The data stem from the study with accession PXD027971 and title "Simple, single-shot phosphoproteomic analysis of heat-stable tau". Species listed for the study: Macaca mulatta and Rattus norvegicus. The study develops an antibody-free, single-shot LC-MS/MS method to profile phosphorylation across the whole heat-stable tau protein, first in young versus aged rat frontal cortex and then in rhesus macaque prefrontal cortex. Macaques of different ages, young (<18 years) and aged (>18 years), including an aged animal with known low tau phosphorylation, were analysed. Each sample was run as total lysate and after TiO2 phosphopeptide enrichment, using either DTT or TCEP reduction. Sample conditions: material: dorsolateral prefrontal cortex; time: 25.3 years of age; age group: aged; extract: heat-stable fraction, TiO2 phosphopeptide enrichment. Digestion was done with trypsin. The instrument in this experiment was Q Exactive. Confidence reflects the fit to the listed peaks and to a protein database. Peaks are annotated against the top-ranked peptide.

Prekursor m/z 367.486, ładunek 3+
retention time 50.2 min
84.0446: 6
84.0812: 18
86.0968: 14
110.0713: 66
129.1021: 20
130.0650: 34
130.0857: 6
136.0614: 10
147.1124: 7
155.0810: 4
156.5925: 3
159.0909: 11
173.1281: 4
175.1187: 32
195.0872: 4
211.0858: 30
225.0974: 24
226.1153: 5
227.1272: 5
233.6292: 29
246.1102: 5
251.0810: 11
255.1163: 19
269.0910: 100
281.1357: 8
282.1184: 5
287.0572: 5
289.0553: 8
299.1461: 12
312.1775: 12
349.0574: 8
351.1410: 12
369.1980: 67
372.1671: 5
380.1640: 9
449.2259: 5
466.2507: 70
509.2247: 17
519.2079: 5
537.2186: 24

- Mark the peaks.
  Imm-H at 110.0713, internal-PG at 155.0810, y2(2+) at 156.5925, Imm-W at 159.0909, y1 at 175.1187, internal-GH at 195.0872, b2 at 225.0974, y4(2+) at 233.6292, b3 at 282.1184, y2 at 312.1775, b4-H3PO4 at 351.1410, y3 at 369.1980, y4-NH3 at 449.2259, y4 at 466.2507, b5-H3PO4 at 537.2186

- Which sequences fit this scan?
  HSGS[Phospho]WPGHR (prob. 95%)

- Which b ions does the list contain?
  b2 and b3.

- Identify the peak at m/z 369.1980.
  Assignment for m/z 369.1980: y3, i.e. the last 3 residues (GHR), charge 1+.

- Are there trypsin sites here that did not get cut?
  Zero.

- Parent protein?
  Junctional cadherin 5 associated (JCAD, F7F6K7, Macaca mulatta), residues 677 to 685; number of other genes with the same peptide: 2.